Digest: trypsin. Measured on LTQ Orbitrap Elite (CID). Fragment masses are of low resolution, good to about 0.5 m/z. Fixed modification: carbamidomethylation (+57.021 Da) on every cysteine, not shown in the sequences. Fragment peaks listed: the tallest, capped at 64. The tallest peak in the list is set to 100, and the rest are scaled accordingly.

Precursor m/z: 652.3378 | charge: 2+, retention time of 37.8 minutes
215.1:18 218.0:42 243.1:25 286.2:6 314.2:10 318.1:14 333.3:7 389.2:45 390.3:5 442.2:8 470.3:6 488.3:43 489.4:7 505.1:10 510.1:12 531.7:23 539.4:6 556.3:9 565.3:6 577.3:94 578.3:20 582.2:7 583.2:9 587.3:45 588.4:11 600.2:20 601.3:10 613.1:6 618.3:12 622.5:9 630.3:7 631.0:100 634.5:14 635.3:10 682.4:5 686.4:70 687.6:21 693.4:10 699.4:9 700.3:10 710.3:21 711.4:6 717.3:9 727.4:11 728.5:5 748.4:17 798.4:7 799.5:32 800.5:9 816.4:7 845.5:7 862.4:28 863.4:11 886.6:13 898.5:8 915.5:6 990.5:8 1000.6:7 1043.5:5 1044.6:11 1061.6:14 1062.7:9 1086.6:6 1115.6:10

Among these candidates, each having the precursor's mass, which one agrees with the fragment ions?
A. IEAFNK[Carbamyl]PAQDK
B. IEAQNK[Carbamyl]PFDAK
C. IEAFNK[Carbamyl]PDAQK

Answer: B, IEAQNK[Carbamyl]PFDAK.

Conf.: high
Peak labels: 215.1 a2 | 218.0 y2 | 243.1 b2 | 286.2 a3 | 314.2 b3 | 333.3 y3 | 442.2 b4 | 556.3 b5 | 577.3 y5 | 578.3 y5 M+1 | 699.4 a6 | 710.3 b6-NH3 | 711.4 b6-NH3 M+1 | 727.4 b6 | 728.5 b6 M+1 | 748.4 y6 | 845.5 y7-NH3 | 862.4 y7 | 863.4 y7 M+1 | 990.5 y8 | 1043.5 y9-H2O | 1061.6 y9 | 1062.7 y9 M+1 | 1086.6 b9